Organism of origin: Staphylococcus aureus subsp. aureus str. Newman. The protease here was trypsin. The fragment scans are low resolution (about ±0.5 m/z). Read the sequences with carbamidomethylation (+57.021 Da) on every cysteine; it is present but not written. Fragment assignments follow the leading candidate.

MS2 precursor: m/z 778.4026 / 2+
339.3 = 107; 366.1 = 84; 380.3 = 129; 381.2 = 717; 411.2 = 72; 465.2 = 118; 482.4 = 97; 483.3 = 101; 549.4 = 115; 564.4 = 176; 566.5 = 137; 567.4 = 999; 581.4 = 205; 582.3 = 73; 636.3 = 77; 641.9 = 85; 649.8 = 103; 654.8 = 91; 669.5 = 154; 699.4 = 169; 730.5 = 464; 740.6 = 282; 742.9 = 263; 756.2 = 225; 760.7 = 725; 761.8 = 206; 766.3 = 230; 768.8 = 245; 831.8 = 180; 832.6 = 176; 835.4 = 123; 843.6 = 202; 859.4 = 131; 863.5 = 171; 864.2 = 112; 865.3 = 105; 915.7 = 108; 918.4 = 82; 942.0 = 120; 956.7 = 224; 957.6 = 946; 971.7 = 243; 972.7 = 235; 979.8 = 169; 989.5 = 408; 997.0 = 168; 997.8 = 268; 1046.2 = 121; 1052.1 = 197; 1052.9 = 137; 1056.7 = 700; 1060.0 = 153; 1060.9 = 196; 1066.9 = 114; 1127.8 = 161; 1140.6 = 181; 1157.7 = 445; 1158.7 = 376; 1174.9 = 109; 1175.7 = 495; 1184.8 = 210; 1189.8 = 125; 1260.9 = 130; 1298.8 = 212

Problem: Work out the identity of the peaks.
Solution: 381.2 = y3+, 567.4 = y4+, 730.5 = y5+, 843.6 = y6+, 957.6 = y7+, 1056.7 = y8+, 1127.8 = y9+, 564.4 = y9++, 1184.8 = y10+, 1298.8 = y11+, 989.5 = b10+, 1175.7 = b11+, 549.4 = y4-H2O+, 411.2 = b5-H2O+, 482.4 = b6-H2O+, 483.3 = b6-NH3+, 581.4 = b7-H2O+, 1157.7 = b11-H2O+, 1158.7 = b11-H2O+ M+1

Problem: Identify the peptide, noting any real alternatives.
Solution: GTVNGAVNLYWPEK(+8)
Certainty: confident, 99%

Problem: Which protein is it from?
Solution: Glucokinase (glk, A0A0H3K8S3), residues 82 to 95.

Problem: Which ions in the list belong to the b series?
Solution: b10 and b11.

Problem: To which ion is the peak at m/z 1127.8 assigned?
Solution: The ion at m/z 1127.8 is y9+, corresponding to the last 9 residues (AVNLYWPEK), charge 1+.

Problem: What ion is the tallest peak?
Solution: m/z 567.4 is y4+: the last 4 residues (WPEK), charge 1+.